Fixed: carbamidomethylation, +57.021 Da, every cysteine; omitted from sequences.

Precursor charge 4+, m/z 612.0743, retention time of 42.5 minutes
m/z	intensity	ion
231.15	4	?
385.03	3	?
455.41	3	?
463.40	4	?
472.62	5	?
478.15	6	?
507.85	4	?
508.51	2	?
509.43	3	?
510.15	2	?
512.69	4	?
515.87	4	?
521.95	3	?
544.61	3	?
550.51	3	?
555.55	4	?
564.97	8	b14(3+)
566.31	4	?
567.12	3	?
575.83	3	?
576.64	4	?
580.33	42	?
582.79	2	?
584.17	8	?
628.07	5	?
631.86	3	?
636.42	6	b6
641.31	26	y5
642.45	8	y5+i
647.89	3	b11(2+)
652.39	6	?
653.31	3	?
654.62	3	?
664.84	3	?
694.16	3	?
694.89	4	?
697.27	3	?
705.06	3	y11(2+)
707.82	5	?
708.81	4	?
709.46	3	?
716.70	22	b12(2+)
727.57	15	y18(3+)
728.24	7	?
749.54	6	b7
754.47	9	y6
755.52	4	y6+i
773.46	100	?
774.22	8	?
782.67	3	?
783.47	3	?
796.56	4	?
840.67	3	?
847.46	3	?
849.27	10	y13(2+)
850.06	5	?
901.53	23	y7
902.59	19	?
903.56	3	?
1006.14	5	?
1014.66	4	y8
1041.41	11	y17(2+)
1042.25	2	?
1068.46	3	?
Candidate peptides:
- KHVAEAICKEQHLFLPFSYK (99%)
Mods: only the fixed ones
Calculated mass: 2444.2675 Da
Mass error: +0.3 ppm
Cleavages seen: 10 of 19
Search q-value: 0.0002
Protein's organism: Homo sapiens

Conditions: Biological source: Homo sapiens. The protein sample was treated with trypsin for digestion. Acquisition details: instrument LTQ Orbitrap Velos, fragmentation CID. Low-resolution MS/MS; allow 0.5 m/z on fragment masses.